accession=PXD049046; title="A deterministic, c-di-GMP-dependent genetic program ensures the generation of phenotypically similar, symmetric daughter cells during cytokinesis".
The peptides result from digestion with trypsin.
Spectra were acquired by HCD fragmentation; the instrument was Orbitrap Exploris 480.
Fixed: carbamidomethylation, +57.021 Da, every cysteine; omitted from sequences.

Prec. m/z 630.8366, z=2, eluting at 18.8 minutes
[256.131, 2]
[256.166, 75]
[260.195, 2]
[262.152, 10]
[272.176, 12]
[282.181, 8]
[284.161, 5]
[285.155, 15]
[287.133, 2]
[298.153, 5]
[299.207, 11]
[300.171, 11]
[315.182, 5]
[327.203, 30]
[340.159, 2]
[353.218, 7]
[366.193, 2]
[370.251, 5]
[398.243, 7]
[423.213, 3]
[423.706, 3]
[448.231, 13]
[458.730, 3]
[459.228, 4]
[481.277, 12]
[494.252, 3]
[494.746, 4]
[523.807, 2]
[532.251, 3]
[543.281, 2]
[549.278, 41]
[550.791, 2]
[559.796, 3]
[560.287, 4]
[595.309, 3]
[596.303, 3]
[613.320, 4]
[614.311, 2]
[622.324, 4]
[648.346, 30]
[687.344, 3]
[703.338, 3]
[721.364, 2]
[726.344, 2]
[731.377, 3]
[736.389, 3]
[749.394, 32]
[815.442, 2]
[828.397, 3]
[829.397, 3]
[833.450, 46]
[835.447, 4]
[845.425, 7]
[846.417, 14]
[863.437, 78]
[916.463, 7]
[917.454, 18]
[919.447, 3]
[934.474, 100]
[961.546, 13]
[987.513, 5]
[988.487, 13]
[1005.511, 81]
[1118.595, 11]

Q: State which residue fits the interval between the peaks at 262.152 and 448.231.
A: The spacing of 186.079 matches tryptophan (W), whose residue mass is 186.079.

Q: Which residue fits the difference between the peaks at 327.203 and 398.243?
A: The gap comes to 71.040. The residue that fits is alanine (A), residue mass 71.037.

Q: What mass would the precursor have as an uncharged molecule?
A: 1259.659 Da, found by subtracting 1.00728 from the m/z and multiplying the difference by 2.

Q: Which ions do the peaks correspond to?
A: {"y_2": 262.152, "y_3": 448.231, "y_4": 549.278, "y_5": 648.346, "y_6": 749.394, "y_7": 863.437, "y_8": 934.474, "y_9": 1005.511, "y_10": 1118.595, "y_10^2": 559.796, "b_3": 256.166, "b_4": 327.203, "b_5": 398.243, "y_4-NH3": 532.251, "y_6-H2O": 731.377, "y_6-H2O^2": 366.193, "y_7-H2O": 845.425, "y_7-NH3": 846.417, "y_7-H2O^2": 423.213, "y_7-NH3^2": 423.706, "y_8-H2O": 916.463, "y_8-NH3": 917.454, "y_8-NH3^2": 459.228, "y_9-NH3": 988.487, "y_9-H2O^2": 494.252, "y_9-NH3^2": 494.746, "y_10-H2O^2": 550.791, "b_7-NH3": 596.303, "a_4": 299.207, "precursor-NH3^2": 622.324, "internal-ANT": 287.133}

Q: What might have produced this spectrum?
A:
1. AALAANTVTWSR (confidence 99%)

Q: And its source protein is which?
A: Short-chain dehydrogenase (BHS09_00985, A0AAE6KQ73), residues 163 to 174 (not unique: other genes encoding it, 1).

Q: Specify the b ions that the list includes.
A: b3, b4 and b5.

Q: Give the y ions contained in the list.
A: y2, y3, y4, y5, y6, y7, y8, y9 and y10.